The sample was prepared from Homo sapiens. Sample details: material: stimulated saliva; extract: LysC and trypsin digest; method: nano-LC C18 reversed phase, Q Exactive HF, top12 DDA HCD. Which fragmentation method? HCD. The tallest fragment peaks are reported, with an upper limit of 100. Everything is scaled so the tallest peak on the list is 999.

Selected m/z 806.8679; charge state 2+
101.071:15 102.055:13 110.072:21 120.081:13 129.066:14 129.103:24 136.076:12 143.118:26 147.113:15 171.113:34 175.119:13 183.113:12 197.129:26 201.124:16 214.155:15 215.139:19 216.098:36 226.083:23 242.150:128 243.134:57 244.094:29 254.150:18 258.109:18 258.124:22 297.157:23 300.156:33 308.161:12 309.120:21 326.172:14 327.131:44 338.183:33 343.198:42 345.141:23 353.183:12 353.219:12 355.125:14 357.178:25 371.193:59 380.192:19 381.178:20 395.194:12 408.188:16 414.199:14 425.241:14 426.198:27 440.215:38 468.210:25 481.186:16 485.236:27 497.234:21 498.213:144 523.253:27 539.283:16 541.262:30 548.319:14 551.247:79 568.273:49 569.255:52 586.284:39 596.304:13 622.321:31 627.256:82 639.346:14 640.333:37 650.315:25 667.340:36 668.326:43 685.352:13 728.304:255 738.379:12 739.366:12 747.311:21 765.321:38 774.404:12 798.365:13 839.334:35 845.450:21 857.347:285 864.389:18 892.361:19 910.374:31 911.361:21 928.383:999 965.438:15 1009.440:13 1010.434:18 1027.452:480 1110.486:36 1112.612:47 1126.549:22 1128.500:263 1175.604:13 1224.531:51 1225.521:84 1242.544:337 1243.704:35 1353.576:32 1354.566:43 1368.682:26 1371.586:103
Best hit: AGLENTVAETEC(cam)RY, very strong
Modified residues: carbamidomethylation on C12
Molecular formula: C66H105N19O26S
Calculated mass: 1611.7199 Da
Precursor mass error: +0.8 ppm
Matched intensity: 81%
Protein: Keratin, type I cytoskeletal 13 (KRT13, P13646)
Protein positions: 343-356
Organism: Homo sapiens
Observed mass: 1611.721 Da
Stretches of unproven order: A1-G2, R13-Y14
Explained peaks:
- 928.383: y7
- 1027.452: y8
- 1242.544: y10
- 857.347: y6
- 1128.500: y9
- 728.304: y5
- 498.213: y3
- 242.150: b3
- 1371.586: y11
- 1225.521: y10-17
- 627.256: y4
- 371.193: b4
- 243.134: internal LE
- 569.255: b6-17
- 1224.531: y10-18
- 568.273: b6-18
- 327.131: internal ENT-18
- 668.326: b7-17
- 1354.566: y11-17
- 343.198: a4
- 586.284: b6
- 667.340: b7-18
- 216.098: internal NT
- 1110.486: y9-18
- 839.334: y6-18
- 171.113: internal GL
- 338.183: y2
- 300.156: internal GLE
- 1353.576: y11-18
- 910.374: y7-18
- 244.094: internal EN
- 485.236: b5
- 143.118: internal GL-28
- 357.178: internal LEN
- 468.210: b5-17
- 226.083: internal EN-18
- 345.141: internal ENT
- 911.361: y7-17
- 215.139: internal LE-28
- 1010.434: y8-17
- 201.124: internal TV
- 481.186: y3-17
- 214.155: a3
- 101.071: a2
- 129.066: b2
- 414.199: internal GLEN
- 102.055: imm. E
- 1009.440: y8-18
- 685.352: b7
- 738.379: b8-18
- 739.366: b8-17
- 136.076: imm. Y
- 353.183: b4-18
- 183.113: internal TV-18